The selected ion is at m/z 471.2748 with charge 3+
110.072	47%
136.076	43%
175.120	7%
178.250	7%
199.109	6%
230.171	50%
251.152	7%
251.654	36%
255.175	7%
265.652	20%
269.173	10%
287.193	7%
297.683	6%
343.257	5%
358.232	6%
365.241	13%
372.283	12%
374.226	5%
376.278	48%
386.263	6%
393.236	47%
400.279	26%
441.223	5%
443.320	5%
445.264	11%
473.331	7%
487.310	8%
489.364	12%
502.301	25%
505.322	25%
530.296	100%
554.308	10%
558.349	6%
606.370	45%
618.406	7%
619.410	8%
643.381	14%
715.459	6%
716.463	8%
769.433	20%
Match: (+229.16)-YHLYTEK(+229.16) (confident)
Elemental formula: C61[13C]8H104N12[15N]2O17; Mass error: +8.0 ppm; Matched intensity: 69%; Bonds covered: 6 of 6; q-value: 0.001; Neutral mass: 1410.803 Da; Residues whose order the peaks leave open: none
Marked peaks: 110.072 is Imm-H; 136.076 is Imm-Y; 230.171 is tag ion; 251.152 is HL internal; 265.652 is b2++; 365.241 is a1; 376.278 is y1; 393.236 is b1; 487.310 is y2-H2O; 502.301 is a2; 505.322 is y2; 530.296 is b2; 606.370 is y3; 643.381 is b3; 769.433 is y4

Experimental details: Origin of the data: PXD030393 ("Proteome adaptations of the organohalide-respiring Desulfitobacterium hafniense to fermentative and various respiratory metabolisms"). This sample is of Desulfitobacterium hafniense DCB-2 origin. Recorded for this sample: strain: DCB-2; material: cells; extract: OFF-Gel peptide fraction; fraction: 09. Enzyme: trypsin. Instrument and fragmentation method: Orbitrap Fusion Lumos, HCD.